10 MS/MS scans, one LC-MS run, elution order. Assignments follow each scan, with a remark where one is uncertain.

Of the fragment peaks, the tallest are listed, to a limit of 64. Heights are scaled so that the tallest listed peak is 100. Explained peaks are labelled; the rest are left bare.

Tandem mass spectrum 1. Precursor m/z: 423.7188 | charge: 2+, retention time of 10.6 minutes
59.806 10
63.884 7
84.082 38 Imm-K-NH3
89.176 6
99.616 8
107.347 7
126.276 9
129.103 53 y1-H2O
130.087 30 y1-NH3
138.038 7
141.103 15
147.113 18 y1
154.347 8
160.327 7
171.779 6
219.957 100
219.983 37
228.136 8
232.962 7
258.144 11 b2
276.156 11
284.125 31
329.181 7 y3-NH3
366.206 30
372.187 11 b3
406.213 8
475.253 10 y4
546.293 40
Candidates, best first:
1) KENEQAK [low]

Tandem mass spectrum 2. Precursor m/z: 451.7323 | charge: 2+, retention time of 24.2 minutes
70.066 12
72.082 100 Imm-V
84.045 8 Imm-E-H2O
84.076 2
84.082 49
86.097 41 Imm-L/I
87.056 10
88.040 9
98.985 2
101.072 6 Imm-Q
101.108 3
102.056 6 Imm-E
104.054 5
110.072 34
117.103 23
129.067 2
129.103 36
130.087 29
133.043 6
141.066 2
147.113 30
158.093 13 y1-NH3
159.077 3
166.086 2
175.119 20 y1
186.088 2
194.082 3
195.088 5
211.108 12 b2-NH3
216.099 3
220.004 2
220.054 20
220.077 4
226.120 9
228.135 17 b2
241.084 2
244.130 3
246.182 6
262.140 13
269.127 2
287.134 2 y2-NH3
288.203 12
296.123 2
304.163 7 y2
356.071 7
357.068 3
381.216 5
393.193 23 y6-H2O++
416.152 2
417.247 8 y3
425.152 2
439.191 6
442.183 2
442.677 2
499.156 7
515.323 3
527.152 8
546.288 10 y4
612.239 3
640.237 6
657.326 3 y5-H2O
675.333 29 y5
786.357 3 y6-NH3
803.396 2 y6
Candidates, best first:
1) VQEEIER [fairly high]
Chemical formula: C37H63N11O15; Theoretical neutral mass: 901.4505 Da; From protein: Ca2+-channel-protein-beta-subunit, isoform L (Ca-beta, M9PD84); Species: Drosophila melanogaster

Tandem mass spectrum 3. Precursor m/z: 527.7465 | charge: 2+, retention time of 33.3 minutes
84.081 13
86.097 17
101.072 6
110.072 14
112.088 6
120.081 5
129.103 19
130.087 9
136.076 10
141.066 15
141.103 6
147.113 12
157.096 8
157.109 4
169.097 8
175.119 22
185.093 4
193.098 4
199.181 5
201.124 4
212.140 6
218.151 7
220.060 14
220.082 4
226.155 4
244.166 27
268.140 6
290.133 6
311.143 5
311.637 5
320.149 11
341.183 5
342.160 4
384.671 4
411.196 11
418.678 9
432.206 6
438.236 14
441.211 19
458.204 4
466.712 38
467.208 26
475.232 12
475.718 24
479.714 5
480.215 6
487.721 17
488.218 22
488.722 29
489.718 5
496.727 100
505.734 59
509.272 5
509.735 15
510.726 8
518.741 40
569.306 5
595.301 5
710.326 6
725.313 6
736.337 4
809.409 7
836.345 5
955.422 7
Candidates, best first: no confident match

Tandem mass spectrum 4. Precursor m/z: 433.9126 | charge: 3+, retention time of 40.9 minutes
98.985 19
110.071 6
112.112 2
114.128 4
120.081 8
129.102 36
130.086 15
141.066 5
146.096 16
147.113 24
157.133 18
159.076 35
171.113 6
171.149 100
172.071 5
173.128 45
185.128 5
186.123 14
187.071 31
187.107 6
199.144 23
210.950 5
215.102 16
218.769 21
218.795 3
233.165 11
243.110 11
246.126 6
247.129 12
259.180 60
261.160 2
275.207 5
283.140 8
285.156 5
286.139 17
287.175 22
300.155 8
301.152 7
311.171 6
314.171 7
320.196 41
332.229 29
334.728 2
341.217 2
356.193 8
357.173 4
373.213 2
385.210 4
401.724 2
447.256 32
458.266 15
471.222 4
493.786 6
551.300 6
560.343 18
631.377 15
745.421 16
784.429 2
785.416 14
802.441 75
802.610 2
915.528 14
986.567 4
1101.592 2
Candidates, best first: not identified

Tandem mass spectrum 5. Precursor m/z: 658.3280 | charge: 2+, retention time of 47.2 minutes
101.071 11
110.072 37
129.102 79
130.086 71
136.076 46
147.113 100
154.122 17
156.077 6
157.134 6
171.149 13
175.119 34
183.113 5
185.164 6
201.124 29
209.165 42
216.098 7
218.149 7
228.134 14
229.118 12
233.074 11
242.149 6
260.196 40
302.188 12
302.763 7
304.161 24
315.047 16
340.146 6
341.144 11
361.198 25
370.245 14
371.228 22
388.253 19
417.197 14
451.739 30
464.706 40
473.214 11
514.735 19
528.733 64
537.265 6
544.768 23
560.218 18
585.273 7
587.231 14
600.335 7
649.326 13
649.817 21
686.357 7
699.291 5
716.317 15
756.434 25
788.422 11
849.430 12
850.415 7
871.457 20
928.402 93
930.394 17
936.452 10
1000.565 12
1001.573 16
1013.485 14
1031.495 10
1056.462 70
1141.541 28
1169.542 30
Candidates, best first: none found

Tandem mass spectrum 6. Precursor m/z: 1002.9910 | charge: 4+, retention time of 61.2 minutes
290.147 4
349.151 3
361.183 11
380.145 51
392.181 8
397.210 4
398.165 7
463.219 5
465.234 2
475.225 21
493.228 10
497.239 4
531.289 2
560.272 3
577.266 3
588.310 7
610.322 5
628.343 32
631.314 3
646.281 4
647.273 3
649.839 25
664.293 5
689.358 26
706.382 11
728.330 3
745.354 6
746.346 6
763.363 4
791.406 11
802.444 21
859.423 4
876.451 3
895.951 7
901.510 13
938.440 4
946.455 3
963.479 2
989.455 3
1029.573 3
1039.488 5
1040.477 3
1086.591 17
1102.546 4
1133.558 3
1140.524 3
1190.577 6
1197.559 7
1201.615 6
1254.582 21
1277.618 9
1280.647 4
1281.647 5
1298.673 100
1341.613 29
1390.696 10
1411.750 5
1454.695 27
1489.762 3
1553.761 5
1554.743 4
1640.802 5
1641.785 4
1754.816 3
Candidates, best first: unknown

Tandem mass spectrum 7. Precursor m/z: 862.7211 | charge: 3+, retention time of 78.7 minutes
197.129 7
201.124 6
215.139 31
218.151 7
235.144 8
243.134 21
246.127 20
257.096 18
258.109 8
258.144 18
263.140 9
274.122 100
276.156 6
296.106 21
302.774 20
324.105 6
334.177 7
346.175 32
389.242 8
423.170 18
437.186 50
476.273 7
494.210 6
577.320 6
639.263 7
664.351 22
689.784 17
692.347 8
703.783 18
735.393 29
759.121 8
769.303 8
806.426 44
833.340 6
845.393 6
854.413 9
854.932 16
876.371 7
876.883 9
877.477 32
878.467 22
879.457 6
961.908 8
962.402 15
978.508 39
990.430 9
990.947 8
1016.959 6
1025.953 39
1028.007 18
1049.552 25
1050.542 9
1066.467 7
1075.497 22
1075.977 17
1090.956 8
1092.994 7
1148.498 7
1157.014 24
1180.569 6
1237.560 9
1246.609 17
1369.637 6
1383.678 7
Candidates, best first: unassigned

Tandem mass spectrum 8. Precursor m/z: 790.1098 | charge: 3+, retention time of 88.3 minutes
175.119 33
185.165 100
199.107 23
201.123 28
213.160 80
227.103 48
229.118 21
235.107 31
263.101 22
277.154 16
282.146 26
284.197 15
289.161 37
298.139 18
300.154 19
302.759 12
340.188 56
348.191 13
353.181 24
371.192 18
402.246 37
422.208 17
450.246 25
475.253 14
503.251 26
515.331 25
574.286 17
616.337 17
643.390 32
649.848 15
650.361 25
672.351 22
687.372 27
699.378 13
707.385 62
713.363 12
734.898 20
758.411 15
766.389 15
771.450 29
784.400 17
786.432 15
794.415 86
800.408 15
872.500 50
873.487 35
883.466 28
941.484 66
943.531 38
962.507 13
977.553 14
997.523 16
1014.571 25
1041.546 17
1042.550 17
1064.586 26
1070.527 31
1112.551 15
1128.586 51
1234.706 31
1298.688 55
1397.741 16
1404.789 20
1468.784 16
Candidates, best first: unknown
Several fragments fit a peptide of similar m/z: DFVLHTAVNDGQEFSGSIFQR, charge 3, m/z 789.72; its peaks: y1 = 175.119 | b2 = 263.101 | y3 = 450.246 | b4 = 475.253 | y5 = 650.361 | y6 = 707.385 | b6 = 713.363 | b7 = 784.400 | y7 = 794.415 | b8 = 883.466 | y8 = 941.484 | y9 = 1070.527

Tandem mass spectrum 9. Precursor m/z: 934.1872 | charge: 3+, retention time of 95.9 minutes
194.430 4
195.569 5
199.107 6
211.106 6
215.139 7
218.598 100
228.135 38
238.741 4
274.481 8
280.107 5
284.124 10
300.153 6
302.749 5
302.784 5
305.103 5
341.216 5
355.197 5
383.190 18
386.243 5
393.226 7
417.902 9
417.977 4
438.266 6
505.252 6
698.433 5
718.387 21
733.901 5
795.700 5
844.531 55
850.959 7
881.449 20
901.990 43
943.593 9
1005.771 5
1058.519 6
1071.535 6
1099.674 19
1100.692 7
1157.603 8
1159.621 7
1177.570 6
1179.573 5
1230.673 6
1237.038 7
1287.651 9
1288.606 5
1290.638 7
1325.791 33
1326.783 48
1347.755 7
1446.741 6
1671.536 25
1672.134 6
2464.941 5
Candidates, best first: none found

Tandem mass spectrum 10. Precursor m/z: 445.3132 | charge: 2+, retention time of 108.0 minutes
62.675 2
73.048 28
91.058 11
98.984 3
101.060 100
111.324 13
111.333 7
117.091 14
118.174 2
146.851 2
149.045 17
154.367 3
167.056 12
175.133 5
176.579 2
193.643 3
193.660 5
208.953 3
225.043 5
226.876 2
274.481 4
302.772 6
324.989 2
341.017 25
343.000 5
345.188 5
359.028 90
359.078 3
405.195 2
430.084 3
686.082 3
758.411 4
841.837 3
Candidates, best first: no reliable match

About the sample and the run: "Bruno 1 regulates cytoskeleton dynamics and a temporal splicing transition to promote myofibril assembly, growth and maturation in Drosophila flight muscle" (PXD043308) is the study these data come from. Source organism: Drosophila melanogaster. Conditions of this sample: material: flight muscle. The digesting enzyme was trypsin. MS2 spectra: HCD, acquired on Q Exactive HF.